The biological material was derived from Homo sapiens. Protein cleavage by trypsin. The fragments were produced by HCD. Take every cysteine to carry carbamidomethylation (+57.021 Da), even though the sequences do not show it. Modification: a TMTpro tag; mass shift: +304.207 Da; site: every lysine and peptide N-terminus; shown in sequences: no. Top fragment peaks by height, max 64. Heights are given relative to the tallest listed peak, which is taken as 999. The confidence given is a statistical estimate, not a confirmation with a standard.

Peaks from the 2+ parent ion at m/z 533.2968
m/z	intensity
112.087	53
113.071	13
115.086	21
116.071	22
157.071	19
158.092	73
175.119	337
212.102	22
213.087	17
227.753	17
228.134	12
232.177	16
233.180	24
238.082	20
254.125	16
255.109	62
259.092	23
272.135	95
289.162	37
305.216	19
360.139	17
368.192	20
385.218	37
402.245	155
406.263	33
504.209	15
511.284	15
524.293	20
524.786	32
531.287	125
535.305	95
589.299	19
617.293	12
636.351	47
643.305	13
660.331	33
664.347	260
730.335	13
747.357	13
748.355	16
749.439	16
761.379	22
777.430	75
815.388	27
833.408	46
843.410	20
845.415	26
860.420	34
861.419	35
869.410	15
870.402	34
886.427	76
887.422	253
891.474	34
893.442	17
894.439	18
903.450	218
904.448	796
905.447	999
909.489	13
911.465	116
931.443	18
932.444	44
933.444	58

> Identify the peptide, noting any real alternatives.
TEEAVGR (probable)

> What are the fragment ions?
{"y1": 175.119, "y4": 402.245, "y5": 531.287, "y6": 660.331, "b1": 406.263, "b2": 535.305, "b3": 664.347, "b6": 891.474, "y1-NH3": 158.092, "y4-NH3": 385.218, "y6-NH3": 643.305, "a3": 636.351, "p-H2O(2+)": 524.293, "p-NH3(2+)": 524.786, "AVG internal": 228.134, "immonium R-NH3": 112.087, "whole tag": 305.216}

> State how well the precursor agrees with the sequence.
The computed m/z is 533.2966; the error is therefore +0.3 ppm.